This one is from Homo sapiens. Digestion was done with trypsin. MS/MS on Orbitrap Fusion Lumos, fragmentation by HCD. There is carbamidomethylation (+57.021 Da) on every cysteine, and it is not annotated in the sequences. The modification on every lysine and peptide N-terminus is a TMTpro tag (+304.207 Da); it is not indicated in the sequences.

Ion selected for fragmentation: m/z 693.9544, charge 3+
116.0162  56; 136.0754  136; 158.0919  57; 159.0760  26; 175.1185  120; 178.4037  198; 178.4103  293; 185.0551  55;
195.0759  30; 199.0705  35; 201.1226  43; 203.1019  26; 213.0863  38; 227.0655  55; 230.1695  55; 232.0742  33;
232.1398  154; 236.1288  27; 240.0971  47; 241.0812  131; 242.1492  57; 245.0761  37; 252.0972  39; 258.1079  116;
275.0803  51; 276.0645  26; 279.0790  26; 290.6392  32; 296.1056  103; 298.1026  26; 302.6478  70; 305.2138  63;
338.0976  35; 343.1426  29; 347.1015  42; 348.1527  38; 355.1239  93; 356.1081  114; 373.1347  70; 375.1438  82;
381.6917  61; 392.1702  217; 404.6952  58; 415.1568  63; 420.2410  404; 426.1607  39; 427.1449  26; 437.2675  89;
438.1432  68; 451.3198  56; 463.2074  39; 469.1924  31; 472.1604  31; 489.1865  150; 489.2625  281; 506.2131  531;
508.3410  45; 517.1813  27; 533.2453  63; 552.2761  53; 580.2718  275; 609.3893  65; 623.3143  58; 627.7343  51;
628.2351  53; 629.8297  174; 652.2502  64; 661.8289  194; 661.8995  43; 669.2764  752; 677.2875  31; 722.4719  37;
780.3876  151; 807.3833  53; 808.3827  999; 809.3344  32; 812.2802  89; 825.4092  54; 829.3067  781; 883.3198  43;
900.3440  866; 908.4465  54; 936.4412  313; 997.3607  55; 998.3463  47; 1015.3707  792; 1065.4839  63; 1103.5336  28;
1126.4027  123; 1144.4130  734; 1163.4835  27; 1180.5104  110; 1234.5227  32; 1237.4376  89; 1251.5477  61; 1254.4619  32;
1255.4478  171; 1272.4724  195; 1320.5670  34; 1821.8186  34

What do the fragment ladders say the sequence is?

The precursor has m/z 693.9544 and charge 3+, which gives a neutral mass of 2078.841 Da.

The y ladder begins at 19.018 (water plus a proton) and is read from the C-terminus:
y1 175.1185: +156.1007 = R
y2 232.1398: +57.0213 = G
y3 392.1702: +160.0304 = C(+57.02)
y4 506.2131: +114.0429 = N
y5 669.2764: +163.0633 = Y
y6 829.3067: +160.0303 = C(+57.02)
y7 900.3440: +71.0373 = A
y8 1015.3707: +115.0267 = D
y9 1144.4130: +129.0423 = E
y10 1272.4724: +128.0594 = Q
Last y -> MH+ (whole peptide): 807.38 = a stretch that the mass alone does not identify

The b ions, taken from the N-terminus, build up from a proton (1.007):
b1 420.2410: +419.2337 = D with the terminal +304.21
b2 580.2718: +160.0308 = C(+57.02)
b4 808.3827: +228.1109 = a gap that could be D + L/I, or E + V, or M + P
b5 936.4412: +128.0585 = Q
b6 1065.4839: +129.0427 = E
b7 1180.5104: +115.0265 = D
b8 1251.5477: +71.0373 = A

Result: DC(228.1109 Da)QEDACYNCGR, incomplete where a mass is shown.

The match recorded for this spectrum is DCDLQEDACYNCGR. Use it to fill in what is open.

DL accounts for the 228.1109 gap (calc. 228.111).
Calculated mass 2078.842 Da; observed 2078.841 Da.

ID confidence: 99%
Fragment ions: 808.3827 (b4), 900.3440 (y7), 1015.3707 (y8), 829.3067 (y6), 669.2764 (y5), 1144.4130 (y9), 506.2131 (y4), 420.2410 (b1), 936.4412 (b5), 580.2718 (b2), 392.1702 (y3), 1272.4724 (y10), 1255.4478 (y10-17), 232.1398 (y2), 780.3876 (a4), 489.1865 (y4-17), 136.0754 (immonium Y), 1126.4027 (y9-18), 175.1185 (y1), 258.1079 (internal-QE), 1180.5104 (b7), 355.1239 (internal-QED-18), 812.2802 (y6-17), 375.1438 (y3-17), 373.1347 (internal-QED), 438.1432 (internal-CYN), 652.2502 (y5-17), 305.2138 (whole tag), 415.1568 (y6^2), 1065.4839 (b6), 1251.5477 (b8), 158.0919 (y1-17), 242.1492 (internal-LQ), 227.0655 (internal-ED-18), 997.3607 (y8-18), 908.4465 (a5), 552.2761 (a2), 628.2351 (y10-18^2 M+1), 275.0803 (internal-NC), 627.7343 (y10-18^2), 998.3463 (y8-17), 240.0971 (internal-QE-18), 883.3198 (y7-17), 347.1015 (internal-DAC), 245.0761 (internal-ED), 232.0742 (internal-AC), 1254.4619 (y10-18), 1234.5227 (b8-17), 677.2875 (b3-18), 1163.4835 (b7-17), 276.0645 (internal-CD)